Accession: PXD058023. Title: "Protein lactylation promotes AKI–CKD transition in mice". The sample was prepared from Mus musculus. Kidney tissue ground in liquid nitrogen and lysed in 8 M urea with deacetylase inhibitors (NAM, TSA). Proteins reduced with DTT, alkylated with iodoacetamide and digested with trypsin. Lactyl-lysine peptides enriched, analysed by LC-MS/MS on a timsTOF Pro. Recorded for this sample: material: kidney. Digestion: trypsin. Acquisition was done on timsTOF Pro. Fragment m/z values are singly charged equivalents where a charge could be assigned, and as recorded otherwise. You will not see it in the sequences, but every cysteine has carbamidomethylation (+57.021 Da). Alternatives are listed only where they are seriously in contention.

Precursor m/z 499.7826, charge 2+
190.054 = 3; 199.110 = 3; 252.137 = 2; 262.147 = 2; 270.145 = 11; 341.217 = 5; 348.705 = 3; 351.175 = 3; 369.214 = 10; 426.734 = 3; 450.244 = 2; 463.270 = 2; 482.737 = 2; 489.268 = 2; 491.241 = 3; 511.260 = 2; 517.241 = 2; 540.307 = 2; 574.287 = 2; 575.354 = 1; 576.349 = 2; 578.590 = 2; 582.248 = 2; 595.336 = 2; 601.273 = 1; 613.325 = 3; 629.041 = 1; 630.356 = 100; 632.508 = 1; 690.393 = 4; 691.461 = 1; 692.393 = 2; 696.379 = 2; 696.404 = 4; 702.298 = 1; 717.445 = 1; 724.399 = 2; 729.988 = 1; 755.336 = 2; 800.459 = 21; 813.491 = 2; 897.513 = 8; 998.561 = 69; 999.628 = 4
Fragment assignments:
199.110	b2
252.137	b3-H2O
270.145	b3
341.217	a4
369.214	b4
613.325	y5-NH3
630.356	y5
800.459	y7
897.513	y8
998.561	precursor
Assignment: TPAVPSAK(lac)R (0.75)
Measured neutral mass: 997.551 Da